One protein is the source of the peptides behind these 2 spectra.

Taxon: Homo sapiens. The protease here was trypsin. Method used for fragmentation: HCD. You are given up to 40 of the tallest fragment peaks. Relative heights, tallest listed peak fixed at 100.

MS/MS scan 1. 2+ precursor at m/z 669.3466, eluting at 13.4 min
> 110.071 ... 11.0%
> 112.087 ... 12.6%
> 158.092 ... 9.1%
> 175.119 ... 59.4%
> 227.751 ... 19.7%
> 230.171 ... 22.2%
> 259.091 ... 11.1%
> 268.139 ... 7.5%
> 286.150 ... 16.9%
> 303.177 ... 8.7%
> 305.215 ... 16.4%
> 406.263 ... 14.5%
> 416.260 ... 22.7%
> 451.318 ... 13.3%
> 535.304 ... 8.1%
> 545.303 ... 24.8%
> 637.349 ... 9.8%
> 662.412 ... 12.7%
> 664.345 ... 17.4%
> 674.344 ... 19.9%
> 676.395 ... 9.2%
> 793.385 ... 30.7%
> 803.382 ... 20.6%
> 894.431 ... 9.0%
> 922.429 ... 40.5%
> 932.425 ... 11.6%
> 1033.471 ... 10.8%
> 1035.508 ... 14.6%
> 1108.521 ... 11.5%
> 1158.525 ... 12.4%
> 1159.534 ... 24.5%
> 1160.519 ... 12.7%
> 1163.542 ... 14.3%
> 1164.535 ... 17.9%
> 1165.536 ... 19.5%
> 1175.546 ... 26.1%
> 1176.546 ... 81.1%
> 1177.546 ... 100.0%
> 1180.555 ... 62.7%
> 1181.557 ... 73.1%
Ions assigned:
175.119  y1
303.177  y2
416.260  y3
545.303  y4
674.344  y5
803.382  y6
932.425  y7
406.263  b1
535.304  b2
664.345  b3
793.385  b4
922.429  b5
1035.508  b6
158.092  y1-NH3
286.150  y2-NH3
894.431  a5
112.087  immonium R-NH3
305.215  whole tag
ID: [TMTpro]-TEEEELQR - 0.99

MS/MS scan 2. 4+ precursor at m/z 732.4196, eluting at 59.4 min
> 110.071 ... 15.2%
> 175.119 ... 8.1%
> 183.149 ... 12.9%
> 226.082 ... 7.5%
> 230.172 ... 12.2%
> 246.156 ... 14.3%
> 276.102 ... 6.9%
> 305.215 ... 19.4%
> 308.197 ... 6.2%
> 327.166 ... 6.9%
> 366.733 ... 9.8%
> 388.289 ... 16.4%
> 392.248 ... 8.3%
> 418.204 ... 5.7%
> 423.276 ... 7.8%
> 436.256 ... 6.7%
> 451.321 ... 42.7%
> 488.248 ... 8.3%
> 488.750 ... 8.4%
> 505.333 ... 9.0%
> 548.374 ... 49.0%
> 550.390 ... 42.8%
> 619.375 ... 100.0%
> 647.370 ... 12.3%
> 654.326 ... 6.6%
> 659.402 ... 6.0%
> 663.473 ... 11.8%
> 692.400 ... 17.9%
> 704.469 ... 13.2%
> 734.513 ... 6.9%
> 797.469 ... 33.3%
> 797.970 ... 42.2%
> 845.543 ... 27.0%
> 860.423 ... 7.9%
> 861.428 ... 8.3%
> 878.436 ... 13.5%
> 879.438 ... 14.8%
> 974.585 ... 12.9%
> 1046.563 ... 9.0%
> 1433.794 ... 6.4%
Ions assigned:
451.321  y1
548.374  y2
692.400  y6++
797.469  y8++
392.248  b1
505.333  b2
619.375  b3
845.543  b5
974.585  b6
1046.563  internal PIC[Carbamidomethyl]ENK[TMTpro]
305.215  whole tag
797.970  y8++ isotope
ID: [TMTpro]-SLNIIENSSAPIC[Carbamidomethyl]ENK[TMTpro]PK[TMTpro] - 0.99

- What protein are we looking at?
  Outer kinetochore KNL1 complex subunit KNL1 (KNL1, Q8NG31).